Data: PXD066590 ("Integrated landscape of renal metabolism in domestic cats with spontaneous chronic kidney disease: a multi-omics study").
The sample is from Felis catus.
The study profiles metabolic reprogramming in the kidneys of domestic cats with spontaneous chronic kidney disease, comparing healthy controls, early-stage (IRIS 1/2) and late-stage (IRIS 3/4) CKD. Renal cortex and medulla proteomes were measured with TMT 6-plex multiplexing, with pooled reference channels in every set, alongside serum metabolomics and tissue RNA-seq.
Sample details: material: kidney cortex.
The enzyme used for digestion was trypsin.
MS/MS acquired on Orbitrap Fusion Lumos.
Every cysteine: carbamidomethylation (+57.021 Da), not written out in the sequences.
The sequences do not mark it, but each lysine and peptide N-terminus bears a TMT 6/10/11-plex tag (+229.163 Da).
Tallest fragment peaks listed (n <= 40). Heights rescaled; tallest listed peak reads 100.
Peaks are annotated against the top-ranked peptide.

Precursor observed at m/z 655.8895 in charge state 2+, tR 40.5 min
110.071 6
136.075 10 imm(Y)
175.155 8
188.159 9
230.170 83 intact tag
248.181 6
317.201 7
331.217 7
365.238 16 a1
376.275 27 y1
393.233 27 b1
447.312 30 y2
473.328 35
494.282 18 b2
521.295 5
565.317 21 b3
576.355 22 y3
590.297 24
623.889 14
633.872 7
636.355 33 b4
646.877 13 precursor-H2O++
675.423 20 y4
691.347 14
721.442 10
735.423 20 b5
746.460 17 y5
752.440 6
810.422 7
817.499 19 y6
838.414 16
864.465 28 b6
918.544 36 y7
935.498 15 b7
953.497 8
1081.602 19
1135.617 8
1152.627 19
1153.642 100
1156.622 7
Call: YTAAVEAK
Estimated confidence: secure, 99%
Formula: C54[13C]8H101N11[15N]2O17
Explained intensity: 57%
Bond coverage: 7 of 7
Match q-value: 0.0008
From protein: Prohibitin (PHB2, A0ABI7YP75)
Location: 232-239
Protein's organism: Felis catus
Neutral mass: 1309.764 Da
Specificity: one end was not made by the enzyme